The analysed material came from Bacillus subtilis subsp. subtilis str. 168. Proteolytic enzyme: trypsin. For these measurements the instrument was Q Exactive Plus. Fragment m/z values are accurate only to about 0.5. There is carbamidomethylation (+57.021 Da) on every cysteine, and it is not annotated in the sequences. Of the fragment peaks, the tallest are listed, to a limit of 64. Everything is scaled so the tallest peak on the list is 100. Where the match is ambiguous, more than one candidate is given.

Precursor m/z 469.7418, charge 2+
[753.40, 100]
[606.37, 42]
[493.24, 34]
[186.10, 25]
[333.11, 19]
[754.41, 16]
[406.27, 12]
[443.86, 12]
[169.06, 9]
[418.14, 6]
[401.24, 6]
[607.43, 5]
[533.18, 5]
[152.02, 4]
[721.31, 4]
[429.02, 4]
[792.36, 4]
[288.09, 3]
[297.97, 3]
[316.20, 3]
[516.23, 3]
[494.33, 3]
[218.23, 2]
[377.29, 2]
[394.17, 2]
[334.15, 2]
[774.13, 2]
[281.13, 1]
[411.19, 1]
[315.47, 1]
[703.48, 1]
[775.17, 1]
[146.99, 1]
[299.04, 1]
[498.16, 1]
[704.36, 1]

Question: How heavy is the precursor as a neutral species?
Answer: Take the m/z, subtract 1.00728, multiply what remains by 2, and you get 937.469 Da.

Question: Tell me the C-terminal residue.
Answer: That is lysine (K).

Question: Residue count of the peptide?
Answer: A total of 9 residues.

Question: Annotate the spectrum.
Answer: 753.40 y(7), 606.37 y(6), 493.24 y(5), 186.10 b(2), 333.11 b(3), 754.41 y(7) isotope, 406.27 y(4), 169.06 b(2)-NH3, 607.43 y(6) isotope, 533.18 b(5), 721.31 b(7), 792.36 b(8), 316.20 b(3)-NH3, 516.23 b(5)-NH3, 494.33 y(5) isotope, 218.23 y(2), 377.29 y(7)++

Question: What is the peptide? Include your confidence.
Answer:
- GQFISGMAK (0.99)

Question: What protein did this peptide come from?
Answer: tRNA (guanine-N(7)-)-methyltransferase (trmB, O34522), residues 50 to 58.

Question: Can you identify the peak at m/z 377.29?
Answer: Ion y(7)++ is the peak at m/z 377.29: the last 7 residues (FISGMAK), charge 2+.

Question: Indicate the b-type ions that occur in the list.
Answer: b2, b3, b5, b7 and b8.

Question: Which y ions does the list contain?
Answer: y2, y4, y5, y6 and y7.